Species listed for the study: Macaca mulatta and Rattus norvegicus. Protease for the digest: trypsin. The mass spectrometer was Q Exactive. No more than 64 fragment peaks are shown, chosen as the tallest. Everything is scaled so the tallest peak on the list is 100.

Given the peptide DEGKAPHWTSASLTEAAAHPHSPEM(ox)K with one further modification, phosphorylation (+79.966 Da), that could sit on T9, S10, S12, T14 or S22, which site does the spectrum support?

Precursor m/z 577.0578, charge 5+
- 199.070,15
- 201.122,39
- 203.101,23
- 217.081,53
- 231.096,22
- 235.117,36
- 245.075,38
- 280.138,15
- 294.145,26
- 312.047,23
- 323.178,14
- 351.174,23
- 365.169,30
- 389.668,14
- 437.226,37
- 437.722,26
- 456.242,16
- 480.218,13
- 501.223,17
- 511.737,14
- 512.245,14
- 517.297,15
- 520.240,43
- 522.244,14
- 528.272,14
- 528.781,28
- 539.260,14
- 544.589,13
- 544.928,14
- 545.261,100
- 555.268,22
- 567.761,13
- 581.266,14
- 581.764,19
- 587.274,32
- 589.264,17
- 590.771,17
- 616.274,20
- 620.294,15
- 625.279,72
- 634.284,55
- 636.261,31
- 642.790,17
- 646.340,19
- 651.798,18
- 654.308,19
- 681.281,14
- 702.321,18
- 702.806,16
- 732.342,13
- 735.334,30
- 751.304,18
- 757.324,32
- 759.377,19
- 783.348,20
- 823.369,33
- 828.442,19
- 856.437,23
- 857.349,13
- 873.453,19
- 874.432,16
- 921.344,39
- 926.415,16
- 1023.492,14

The modification must be on S22, not on T14, to fit y11(2+) at 636.261, b19(3+) at 654.308 and y7 at 921.344. The ions b12(2+) at 634.284, y11(2+) at 636.261 and y7 at 921.344 fit S22 and not S12. b12(2+) at 634.284, y11(2+) at 636.261 and y7 at 921.344 can be matched with the modification on S22, but not with it on S10. The site turns out to be S22: DEGKAPHWTSASLTEAAAHPHS(ph)PEM(ox)K.

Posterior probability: 0.99
Peak labels: [(201.122, "internal-SL"), (203.101, "internal-TE-CO"), (217.081, "a2"), (231.096, "internal-TE"), (235.117, "internal-PH"), (245.075, "b2"), (280.138, "internal-AAH"), (294.145, "y2"), (351.174, "internal-AAAH"), (456.242, "y4-CH4SO"), (501.223, "b5"), (511.737, "b9(2+)"), (520.240, "y4"), (522.244, "internal-PHWT"), (581.764, "b11-H2O(2+)"), (587.274, "y11-H3PO4(2+)"), (589.264, "y5-H3PO4"), (590.771, "b11(2+)"), (625.279, "b12-H2O(2+)"), (634.284, "b12(2+)"), (636.261, "y11(2+)"), (651.798, "y12-H3PO4(2+)"), (654.308, "b19(3+)"), (702.321, "y13-H3PO4(2+)"), (732.342, "b21(3+)"), (735.334, "b7"), (751.304, "y13(2+)"), (823.369, "y7-H3PO4"), (857.349, "y7-CH4SO"), (921.344, "y7")]